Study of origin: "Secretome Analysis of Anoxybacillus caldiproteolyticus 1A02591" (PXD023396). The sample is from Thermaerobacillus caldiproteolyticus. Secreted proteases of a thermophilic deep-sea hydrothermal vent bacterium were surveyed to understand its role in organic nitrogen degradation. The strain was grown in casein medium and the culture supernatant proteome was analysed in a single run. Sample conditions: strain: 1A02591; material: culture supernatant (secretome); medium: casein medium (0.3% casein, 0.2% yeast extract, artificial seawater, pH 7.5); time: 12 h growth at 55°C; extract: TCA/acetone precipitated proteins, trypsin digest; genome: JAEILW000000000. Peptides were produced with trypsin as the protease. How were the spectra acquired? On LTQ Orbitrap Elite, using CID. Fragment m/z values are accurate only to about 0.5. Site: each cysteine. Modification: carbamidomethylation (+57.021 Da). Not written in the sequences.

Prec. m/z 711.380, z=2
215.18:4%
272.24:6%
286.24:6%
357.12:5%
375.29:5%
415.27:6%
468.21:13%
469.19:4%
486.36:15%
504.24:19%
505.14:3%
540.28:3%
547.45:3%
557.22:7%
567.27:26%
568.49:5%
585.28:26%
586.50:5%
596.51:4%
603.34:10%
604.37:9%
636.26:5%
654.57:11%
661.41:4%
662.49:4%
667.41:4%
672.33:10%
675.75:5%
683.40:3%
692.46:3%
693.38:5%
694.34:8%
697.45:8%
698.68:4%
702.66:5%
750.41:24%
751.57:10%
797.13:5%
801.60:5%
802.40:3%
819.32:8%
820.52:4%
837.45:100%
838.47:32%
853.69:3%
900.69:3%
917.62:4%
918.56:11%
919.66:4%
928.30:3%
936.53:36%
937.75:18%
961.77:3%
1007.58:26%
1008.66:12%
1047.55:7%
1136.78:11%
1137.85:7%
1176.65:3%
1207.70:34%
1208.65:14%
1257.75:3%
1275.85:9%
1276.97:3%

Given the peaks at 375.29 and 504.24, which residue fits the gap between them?
Observed difference: 128.95. Matching residue: glutamate (E). Residue mass: 129.04.

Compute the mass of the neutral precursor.
1420.745 Da = 2 × (m/z − 1.00728).

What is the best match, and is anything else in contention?
TLAEAVSFVEEVK 99%

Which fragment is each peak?
215.18 -> b2, 286.24 -> b3, 375.29 -> y3, 415.27 -> b4, 468.21 -> b5-H2O, 469.19 -> b5-H2O isotope, 486.36 -> b5, 504.24 -> y4, 505.14 -> y4 isotope, 567.27 -> b6-H2O, 585.28 -> b6, 603.34 -> y5, 672.33 -> b7, 750.41 -> y6, 751.57 -> y6 isotope, 837.45 -> y7, 838.47 -> y7 isotope, 918.56 -> b9, 919.66 -> b9 isotope, 936.53 -> y8, 1007.58 -> y9, 1008.66 -> y9 isotope, 1047.55 -> b10, 1136.78 -> y10, 1137.85 -> y10 isotope, 1176.65 -> b11, 1207.70 -> y11, 1208.65 -> y11 isotope, 1257.75 -> b12-H2O, 1275.85 -> b12, 1276.97 -> b12 isotope

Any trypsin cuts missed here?
Missed sites: 0.

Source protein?
Triosephosphate isomerase (tpiA, A0A7W0BZK9), residues 15 to 27.

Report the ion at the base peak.
The ion y7 gives the peak at m/z 837.45; it corresponds to the last 7 residues (SFVEEVK), charge 1+.